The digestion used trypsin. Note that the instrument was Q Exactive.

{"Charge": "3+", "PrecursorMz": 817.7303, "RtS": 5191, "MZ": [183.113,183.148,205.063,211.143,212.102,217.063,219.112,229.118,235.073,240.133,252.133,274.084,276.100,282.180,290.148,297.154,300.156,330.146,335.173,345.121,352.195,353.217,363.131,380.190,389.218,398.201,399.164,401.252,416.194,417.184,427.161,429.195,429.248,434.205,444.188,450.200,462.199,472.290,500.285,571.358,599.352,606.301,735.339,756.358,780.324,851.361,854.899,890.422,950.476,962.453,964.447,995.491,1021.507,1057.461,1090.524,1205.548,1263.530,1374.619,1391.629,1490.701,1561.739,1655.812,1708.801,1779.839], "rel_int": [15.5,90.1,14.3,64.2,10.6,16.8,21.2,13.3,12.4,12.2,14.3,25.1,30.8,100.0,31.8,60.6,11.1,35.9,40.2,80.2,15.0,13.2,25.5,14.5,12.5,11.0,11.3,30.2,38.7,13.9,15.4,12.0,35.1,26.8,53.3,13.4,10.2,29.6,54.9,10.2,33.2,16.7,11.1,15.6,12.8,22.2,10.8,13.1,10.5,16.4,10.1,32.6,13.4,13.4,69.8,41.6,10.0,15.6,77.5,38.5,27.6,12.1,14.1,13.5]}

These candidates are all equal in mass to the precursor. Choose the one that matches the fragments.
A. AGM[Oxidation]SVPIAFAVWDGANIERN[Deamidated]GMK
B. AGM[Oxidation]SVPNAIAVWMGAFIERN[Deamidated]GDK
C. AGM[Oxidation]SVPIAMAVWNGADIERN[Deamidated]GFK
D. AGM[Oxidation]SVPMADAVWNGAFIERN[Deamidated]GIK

Option: A; peptide: AGM[Oxidation]SVPIAFAVWDGANIERN[Deamidated]GMK.

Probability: 98%
Interpreted peaks: 212.102 b3-CH4SO | 276.100 b3 | 282.180 PIA internal | 290.148 AFA internal | 335.173 y3 | 345.121 b4-H2O | 363.131 b4 | 389.218 AFAV internal | 398.201 b5-CH4SO | 429.248 PIAF internal | 434.205 a5 | 444.188 b5-H2O | 450.200 y4 | 462.199 b5 | 500.285 PIAFA internal | 599.352 PIAFAV internal | 606.301 y5 | 735.339 y6 | 854.899 y15^2 | 890.422 y16^2 | 995.491 y18^2 | 1090.524 y10 | 1205.548 y11 | 1391.629 y12 | 1490.701 y13 | 1561.739 y14 | 1708.801 y15 | 1779.839 y16